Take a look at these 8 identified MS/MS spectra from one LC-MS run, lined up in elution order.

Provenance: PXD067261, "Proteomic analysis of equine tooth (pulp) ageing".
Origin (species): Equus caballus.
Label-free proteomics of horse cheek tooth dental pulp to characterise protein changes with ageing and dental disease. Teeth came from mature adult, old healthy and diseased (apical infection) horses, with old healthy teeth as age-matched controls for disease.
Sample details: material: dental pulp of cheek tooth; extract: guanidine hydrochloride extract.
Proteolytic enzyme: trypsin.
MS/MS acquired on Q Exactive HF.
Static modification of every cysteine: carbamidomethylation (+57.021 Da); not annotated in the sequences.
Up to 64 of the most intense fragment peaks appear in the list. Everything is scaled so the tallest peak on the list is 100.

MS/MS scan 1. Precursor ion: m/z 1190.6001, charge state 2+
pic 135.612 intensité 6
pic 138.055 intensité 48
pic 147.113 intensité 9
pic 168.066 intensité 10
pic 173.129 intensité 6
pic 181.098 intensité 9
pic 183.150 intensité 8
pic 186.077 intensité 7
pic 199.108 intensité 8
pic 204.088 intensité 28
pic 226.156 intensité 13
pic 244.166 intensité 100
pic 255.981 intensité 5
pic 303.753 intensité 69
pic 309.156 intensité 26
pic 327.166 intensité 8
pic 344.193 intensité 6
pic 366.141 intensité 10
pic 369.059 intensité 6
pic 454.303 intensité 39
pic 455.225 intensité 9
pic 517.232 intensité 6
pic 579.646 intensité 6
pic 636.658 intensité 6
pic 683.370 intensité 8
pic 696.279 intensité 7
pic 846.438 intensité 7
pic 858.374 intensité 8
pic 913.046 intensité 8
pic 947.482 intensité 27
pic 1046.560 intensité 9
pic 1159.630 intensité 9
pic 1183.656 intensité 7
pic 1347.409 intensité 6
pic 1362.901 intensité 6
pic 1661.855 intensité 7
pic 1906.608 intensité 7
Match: YTPTQQGSMQVLVTYGGDPIPK (0.90)
From protein: Filamin B (FLNB, A0A5F5PVA4); Taxon: Equus caballus
Ions assigned: {"y(1)": 147.113, "y(2)-18": 226.156, "y(2)": 244.166, "int. PTQ-18": 309.156, "int. PTQ": 327.166, "y(4)": 454.303, "int. PTQQ": 455.225, "y(7)": 683.370, "y(8)": 846.438, "y(9)": 947.482, "y(10)": 1046.560, "y(11)": 1159.630, "y(16)": 1661.855}

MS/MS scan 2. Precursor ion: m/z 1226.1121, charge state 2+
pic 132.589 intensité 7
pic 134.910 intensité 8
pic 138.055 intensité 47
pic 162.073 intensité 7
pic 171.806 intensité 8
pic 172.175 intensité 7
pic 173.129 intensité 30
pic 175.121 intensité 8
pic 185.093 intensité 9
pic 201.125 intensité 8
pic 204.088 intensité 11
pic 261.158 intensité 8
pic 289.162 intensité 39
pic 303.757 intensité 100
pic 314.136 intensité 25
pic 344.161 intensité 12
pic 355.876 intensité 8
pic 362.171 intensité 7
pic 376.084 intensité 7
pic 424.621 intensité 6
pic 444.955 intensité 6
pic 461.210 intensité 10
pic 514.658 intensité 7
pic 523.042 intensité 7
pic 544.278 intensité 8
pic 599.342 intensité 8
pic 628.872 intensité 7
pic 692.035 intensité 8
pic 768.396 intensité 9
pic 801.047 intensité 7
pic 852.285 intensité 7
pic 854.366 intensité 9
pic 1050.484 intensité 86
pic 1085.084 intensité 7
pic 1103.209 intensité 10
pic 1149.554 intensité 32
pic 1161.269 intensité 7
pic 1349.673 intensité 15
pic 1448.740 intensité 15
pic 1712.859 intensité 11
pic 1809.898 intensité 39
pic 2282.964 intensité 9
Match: SLQPDTPYTVTVVPVYTEGDGGR (0.99)
From protein: Collagen alpha-1(XII) chain (COL12A1, A0A3Q2HPX3); Taxon: Equus caballus
Ions assigned: {"a(2)": 173.129, "y(1)": 175.121, "b(2)": 201.125, "y(3)": 289.162, "int. PDT": 314.136, "int. TPY-18": 344.161, "int. TPY": 362.171, "y(5)": 461.210, "y(8)": 854.366, "y(10)": 1050.484, "y(11)": 1149.554, "y(13)": 1349.673, "y(14)": 1448.740, "y(16)": 1712.859, "y(17)": 1809.898}

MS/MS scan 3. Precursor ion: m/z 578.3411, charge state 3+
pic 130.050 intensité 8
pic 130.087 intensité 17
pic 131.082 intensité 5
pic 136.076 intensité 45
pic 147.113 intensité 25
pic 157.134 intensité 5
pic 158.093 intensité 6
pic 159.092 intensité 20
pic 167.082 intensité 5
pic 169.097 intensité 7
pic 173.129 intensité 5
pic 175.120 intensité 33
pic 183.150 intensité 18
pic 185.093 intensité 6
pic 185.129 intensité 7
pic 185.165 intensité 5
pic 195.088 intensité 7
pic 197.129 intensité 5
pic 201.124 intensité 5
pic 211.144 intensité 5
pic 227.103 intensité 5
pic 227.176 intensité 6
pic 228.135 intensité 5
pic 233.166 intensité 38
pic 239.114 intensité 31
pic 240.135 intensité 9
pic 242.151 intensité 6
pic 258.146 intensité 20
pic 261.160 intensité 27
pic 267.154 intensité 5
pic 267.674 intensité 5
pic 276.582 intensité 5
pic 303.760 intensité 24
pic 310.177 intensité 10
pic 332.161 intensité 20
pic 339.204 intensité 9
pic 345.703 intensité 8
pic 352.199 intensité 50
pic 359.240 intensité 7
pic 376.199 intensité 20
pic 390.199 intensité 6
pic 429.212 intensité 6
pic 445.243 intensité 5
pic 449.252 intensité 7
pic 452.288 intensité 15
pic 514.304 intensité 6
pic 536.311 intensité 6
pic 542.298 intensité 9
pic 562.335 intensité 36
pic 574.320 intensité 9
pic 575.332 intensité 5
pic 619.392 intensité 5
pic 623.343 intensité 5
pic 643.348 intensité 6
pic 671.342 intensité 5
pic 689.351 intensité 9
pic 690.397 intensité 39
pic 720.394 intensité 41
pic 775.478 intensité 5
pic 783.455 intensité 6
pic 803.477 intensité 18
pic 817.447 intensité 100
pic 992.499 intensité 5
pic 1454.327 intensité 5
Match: THLPIQLLPPSFLEK (0.99)
From protein: Sulfotransferase (SULT1C4, A0A5F5PUX8); Taxon: Equus caballus
Ions assigned: {"y(1)-17": 130.087, "y(1)": 147.113, "int. PS-18": 167.082, "int. LP-28": 183.150, "int. PS": 185.093, "int. LP": 211.144, "int. LL": 227.176, "int. FL-28": 233.166, "b(2)": 239.114, "int. IQ": 242.151, "y(2)-18": 258.146, "int. FL": 261.160, "int. PSF": 332.161, "int. PIQ": 339.204, "b(6)(2+)": 345.703, "b(3)": 352.199, "int. PPSF": 429.212, "int. PSFL": 445.243, "b(4)": 449.252, "int. LPIQ": 452.288, "y(4)": 536.311, "int. PPSFL": 542.298, "b(5)": 562.335, "y(5)": 623.343, "int. PPSFLE": 671.342, "b(6)": 690.397, "y(6)": 720.394, "b(7)": 803.477, "y(7)": 817.447}

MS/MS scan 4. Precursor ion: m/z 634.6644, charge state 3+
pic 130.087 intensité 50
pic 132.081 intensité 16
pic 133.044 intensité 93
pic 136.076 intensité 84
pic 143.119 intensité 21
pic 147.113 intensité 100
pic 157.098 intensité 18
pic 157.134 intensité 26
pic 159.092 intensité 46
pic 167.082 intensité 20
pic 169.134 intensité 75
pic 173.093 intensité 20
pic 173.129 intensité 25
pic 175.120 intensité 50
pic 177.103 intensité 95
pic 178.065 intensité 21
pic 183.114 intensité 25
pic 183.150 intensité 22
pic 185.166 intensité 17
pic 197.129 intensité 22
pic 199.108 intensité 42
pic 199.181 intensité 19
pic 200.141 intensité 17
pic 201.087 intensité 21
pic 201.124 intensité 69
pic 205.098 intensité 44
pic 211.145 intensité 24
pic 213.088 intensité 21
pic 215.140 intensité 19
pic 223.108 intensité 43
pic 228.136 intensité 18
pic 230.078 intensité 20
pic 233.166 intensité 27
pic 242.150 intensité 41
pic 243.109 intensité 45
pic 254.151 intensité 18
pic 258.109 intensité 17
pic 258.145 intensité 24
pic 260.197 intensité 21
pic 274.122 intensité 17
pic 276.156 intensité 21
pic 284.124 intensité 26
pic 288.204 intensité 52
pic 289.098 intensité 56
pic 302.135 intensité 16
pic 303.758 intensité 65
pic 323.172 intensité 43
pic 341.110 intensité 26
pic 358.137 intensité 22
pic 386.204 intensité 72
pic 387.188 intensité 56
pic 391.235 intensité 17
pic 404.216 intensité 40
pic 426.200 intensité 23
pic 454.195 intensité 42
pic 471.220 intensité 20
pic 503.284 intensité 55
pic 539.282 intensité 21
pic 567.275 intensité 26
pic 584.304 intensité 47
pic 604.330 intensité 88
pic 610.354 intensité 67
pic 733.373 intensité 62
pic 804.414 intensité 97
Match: LDNGALLCQLAETVQEK (0.99)
From protein: Growth arrest specific 2 (GAS2, A0A3Q2H4D9); Taxon: Equus caballus
Ions assigned: {"y(1)-17": 130.087, "imm C(cam)": 133.044, "y(1)": 147.113, "a(2)": 201.124, "int. GAL": 242.150, "int. NGA": 243.109, "y(2)-18": 258.145, "y(2)": 276.156, "int. AET-18": 284.124, "int. AET": 302.135, "int. DNGA": 358.137, "y(3)-18": 386.204, "y(3)-17": 387.188, "y(3)": 404.216, "b(5)-17": 454.195, "b(5)": 471.220, "y(4)": 503.284, "b(6)-17": 567.275, "b(6)": 584.304, "y(5)": 604.330, "y(6)": 733.373, "y(7)": 804.414}

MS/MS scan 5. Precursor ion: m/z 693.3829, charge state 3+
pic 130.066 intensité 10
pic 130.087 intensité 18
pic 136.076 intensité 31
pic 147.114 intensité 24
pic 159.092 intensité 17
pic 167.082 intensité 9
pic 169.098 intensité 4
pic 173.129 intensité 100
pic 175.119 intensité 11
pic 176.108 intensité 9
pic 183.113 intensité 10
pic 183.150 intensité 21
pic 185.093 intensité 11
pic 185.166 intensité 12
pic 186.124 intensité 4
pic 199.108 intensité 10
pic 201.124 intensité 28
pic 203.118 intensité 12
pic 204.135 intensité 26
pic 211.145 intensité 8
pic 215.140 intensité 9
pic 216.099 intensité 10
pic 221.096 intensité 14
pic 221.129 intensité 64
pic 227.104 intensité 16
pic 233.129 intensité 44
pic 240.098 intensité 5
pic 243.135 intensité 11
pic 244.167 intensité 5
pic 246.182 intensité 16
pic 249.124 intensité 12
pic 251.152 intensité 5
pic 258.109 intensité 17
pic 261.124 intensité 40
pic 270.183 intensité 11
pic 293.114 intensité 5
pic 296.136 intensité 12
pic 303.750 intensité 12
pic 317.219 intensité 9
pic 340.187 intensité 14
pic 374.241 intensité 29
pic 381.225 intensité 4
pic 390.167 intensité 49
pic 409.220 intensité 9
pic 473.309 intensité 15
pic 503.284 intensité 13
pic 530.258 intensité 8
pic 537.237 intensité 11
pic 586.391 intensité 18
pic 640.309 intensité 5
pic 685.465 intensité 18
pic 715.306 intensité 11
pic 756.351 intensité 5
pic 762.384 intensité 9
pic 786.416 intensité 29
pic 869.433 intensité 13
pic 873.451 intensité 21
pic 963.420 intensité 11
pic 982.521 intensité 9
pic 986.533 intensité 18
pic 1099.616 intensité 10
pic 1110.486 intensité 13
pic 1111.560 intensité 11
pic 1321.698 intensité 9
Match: SLQELLSAHILSPWGAEVK (0.90)
From protein: Poly [ADP-ribose] polymerase (PARP1, A0A3Q2HCI1); Taxon: Equus caballus
Ions assigned: {"y(1)-17": 130.087, "y(1)": 147.114, "imm W": 159.092, "a(2)": 173.129, "b(2)-18": 183.113, "b(2)": 201.124, "int. GAE-18": 240.098, "y(2)": 246.182, "int. GAE": 258.109, "int. SAH": 296.136, "int. LSAH": 409.220, "y(5)": 503.284, "int. PWGAEV": 640.309, "y(7)": 786.416, "y(8)": 873.451, "y(9)": 986.533, "y(10)": 1099.616}

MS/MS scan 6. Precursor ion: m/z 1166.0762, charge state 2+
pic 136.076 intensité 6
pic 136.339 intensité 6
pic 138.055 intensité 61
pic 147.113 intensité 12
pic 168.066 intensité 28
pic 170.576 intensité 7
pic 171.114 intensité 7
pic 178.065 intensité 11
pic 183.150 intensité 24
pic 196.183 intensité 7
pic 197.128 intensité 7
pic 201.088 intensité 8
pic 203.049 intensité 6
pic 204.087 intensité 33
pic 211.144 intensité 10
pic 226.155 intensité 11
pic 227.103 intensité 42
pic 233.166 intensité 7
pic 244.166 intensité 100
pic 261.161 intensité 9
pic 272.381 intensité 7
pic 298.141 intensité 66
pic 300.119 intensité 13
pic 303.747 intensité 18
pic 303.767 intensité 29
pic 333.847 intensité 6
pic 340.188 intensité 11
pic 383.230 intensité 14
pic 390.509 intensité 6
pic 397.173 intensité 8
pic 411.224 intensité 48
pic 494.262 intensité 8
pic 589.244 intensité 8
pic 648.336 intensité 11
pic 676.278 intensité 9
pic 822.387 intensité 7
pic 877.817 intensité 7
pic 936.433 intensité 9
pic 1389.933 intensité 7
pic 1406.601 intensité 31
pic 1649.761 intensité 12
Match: IPEALTGPPSDFGLFLSDDDPK (0.90)
From protein: Talin 1 (TLN1, A0A9L0T6A2); Taxon: Equus caballus
Ions assigned: {"y(1)": 147.113, "a(2)": 183.150, "b(2)": 211.144, "y(2)-18": 226.155, "y(2)": 244.166, "int. PEA": 298.141, "int. PSD": 300.119, "b(3)": 340.188, "a(4)": 383.230, "int. PPSD": 397.173, "b(4)": 411.224, "y(5)": 589.244, "y(6)": 676.278, "y(8)": 936.433, "y(15)": 1649.761}

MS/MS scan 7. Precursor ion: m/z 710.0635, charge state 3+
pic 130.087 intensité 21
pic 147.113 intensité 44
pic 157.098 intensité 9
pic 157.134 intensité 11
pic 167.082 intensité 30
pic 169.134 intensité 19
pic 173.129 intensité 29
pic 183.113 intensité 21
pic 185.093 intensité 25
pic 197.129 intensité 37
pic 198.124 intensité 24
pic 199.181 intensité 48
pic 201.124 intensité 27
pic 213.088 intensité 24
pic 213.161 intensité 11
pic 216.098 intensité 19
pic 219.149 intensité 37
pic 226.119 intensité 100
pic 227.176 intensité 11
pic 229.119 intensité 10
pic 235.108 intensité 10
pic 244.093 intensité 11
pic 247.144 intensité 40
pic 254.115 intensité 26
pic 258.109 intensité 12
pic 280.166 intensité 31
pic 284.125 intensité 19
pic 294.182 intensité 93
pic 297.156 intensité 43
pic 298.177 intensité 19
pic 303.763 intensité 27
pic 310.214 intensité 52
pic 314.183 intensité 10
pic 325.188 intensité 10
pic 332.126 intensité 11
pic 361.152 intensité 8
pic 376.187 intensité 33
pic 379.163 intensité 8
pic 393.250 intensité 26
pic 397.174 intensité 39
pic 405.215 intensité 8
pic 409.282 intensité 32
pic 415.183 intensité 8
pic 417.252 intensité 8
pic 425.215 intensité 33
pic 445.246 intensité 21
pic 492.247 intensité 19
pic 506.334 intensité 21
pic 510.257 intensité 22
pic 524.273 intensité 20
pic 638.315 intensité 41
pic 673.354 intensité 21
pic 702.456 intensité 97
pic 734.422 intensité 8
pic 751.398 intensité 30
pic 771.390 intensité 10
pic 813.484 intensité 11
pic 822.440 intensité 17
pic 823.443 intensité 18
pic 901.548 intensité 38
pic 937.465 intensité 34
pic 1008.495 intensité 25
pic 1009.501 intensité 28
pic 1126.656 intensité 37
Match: [Acetyl]-TSPSIFVEVPQAQPVLVFK (0.90)
From protein: Aspartate aminotransferase, cytoplasmic (GOT1, P08906); Taxon: Equus caballus
Ions assigned: {"y(1)-17": 130.087, "y(1)": 147.113, "y(3)(2+)": 197.129, "b(2)-18": 213.088, "int. PSI-18": 280.166, "y(2)": 294.182, "int. PQA": 297.156, "int. PSI": 298.177, "int. PVL": 310.214, "int. VPQ": 325.188, "int. FVE": 376.187, "y(3)": 393.250, "b(4)-18": 397.174, "int. PVLV": 409.282, "b(4)": 415.183, "int. PQAQ": 425.215, "int. PSIF": 445.246, "y(4)": 506.334, "b(5)-18": 510.257, "int. PSIFVE": 673.354, "y(6)": 702.456, "y(7)-17": 813.484, "y(8)": 901.548, "y(10)": 1126.656}

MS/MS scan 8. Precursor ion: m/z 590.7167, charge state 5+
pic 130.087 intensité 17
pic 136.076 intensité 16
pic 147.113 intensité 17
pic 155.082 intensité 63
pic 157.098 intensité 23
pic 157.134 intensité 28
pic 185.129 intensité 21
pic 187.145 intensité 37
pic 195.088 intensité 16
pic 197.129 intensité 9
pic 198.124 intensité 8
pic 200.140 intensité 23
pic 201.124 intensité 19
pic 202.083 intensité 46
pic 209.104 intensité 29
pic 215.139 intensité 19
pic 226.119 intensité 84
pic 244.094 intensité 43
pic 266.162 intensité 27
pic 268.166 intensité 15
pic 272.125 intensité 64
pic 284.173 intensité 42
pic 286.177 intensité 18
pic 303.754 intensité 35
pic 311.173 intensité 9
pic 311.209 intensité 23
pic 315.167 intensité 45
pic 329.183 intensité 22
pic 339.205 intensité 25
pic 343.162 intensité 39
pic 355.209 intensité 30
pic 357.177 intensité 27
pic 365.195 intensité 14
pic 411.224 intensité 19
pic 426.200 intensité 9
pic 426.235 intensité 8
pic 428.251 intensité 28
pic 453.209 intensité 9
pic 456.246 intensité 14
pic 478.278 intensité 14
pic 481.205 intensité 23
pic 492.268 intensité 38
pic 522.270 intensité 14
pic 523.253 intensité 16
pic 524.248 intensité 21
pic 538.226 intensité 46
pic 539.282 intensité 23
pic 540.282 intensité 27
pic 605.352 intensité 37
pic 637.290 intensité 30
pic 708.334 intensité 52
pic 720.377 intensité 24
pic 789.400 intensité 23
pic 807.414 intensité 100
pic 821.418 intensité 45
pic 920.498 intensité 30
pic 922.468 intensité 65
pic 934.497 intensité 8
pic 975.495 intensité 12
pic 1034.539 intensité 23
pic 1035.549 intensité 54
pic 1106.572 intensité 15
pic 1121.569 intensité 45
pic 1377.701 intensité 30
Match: VGDALTLAVGHLDDLPGALSNLSDLHAHK (0.99)
Ions assigned: {"y(1)-17": 130.087, "y(1)": 147.113, "b(2)": 157.098, "int. PGA": 226.119, "int. GDA": 244.094, "y(2)-18": 266.162, "int. LPG": 268.166, "b(3)": 272.125, "y(2)": 284.173, "int. ALT": 286.177, "a(4)": 315.167, "int. GALS": 329.183, "int. LPGA": 339.205, "b(4)": 343.162, "y(3)": 355.209, "int. GDAL": 357.177, "int. AVGH": 365.195, "int. PGALS": 426.235, "a(5)": 428.251, "int. SDLH": 453.209, "b(5)": 456.246, "int. HLDD": 481.205, "y(4)": 492.268, "b(6)-18": 539.282, "int. PGALSN": 540.282, "y(5)": 605.352, "y(6)": 720.377, "y(7)-18": 789.400, "y(7)": 807.414, "y(8)": 920.498, "y(9)": 1034.539, "y(10)": 1121.569, "b(14)": 1377.701}